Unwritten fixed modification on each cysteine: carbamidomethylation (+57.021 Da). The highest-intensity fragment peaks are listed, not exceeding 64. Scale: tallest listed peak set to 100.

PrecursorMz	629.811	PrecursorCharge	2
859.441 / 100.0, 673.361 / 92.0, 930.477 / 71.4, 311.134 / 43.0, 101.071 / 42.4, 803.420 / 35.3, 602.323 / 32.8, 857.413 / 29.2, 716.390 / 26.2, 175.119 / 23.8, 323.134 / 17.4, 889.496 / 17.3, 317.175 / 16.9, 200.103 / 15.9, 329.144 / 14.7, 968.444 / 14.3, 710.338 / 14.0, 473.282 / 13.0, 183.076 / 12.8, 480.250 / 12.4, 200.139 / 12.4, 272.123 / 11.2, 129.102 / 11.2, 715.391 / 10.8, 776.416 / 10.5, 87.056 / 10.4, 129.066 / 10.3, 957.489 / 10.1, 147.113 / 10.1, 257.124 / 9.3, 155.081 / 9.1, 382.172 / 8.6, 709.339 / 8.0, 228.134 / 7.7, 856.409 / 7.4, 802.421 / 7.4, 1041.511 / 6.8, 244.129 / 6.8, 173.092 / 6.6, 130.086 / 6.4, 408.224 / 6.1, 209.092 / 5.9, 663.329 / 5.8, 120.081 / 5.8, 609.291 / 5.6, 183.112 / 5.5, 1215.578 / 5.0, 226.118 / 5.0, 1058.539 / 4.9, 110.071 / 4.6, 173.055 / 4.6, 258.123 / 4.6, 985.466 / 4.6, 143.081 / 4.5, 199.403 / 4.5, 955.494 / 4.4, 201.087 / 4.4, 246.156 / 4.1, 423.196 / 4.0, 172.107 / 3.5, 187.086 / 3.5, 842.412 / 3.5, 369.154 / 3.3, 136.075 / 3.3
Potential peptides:
1. EAQAWAENLAR	99%
Modifications: none
Elemental formula: C54H83N17O18
Calculated monoisotopic mass: 1257.6102 Da
Matched intensity: 58%
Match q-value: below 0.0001
Observed mass: 1257.607 Da
Order not shown by the fragments: E1-A2, N8-L9
Marked peaks:
87.056 → Imm-N
101.071 → Imm-Q
172.107 → internal AQ-CO
173.092 → a2+
175.119 → y1+
183.076 → b2-H2O+
200.103 → internal AQ
200.139 → internal NL-CO
201.087 → b2+
228.134 → internal NL
246.156 → y2+
258.123 → internal AW
311.134 → b3-H2O+
329.144 → b3+
382.172 → b4-H2O+
473.282 → y4+
602.323 → y5+
673.361 → y6+
842.412 → y7-NH3+
859.441 → y7+
930.477 → y8+
1041.511 → y9-NH3+
1058.539 → y9+
Probable co-eluting peptide: AANILLTDSGGVK, 2+, precursor 629.85. Ions: b2+ 143.081, y1+ 147.113, b3+ 257.124, y7+ 663.329, y8+ 776.416, y9+ 889.496

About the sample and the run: The sample derives from Schistosoma mansoni. Recorded for this sample: material: esophageal fragment of adult worm; time: adult, 45 days after mouse infection. Digest: trypsin. Instrument = Q Exactive HF.